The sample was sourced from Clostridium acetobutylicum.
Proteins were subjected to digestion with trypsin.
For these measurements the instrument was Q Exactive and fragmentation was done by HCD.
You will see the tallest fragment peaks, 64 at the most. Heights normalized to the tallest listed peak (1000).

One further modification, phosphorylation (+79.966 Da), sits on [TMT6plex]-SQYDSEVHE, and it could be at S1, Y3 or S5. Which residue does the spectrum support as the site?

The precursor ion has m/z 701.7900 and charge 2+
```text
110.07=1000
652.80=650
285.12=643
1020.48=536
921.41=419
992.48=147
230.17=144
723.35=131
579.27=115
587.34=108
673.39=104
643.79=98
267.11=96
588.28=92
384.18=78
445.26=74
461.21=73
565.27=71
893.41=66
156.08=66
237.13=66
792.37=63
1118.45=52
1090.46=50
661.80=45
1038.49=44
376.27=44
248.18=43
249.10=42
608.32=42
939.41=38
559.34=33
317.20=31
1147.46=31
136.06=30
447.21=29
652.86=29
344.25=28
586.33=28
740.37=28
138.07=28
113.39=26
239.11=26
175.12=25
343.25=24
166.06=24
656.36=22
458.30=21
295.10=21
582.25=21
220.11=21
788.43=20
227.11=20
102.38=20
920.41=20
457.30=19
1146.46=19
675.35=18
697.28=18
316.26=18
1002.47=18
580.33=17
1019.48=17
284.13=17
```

S5 carries the modification: [TMT6plex]-SQYDS[Phospho]EVHE. The ions b3 at 608.32 and b4 at 723.35 fit S5 and not Y3. The observation of b2 at 445.26, b3 at 608.32 and b4 at 723.35 is consistent with S5 and inconsistent with S1.

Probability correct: 0.99
Peak identities: 110.07 -> imm. H, 652.80 -> precursor-H3PO4²⁺, 285.12 -> y2, 1020.48 -> b7-H3PO4, 921.41 -> b6-H3PO4, 230.17 -> intact tag, 723.35 -> b4, 579.27 -> b8-H3PO4²⁺, 267.11 -> y2-H2O, 384.18 -> y3, 445.26 -> b2, 237.13 -> int VH, 792.37 -> b5-H3PO4, 1118.45 -> b7, 1090.46 -> a7, 608.32 -> b3, 317.20 -> b1, 582.25 -> y5-H3PO4, 697.28 -> y6-H3PO4, 580.33 -> a3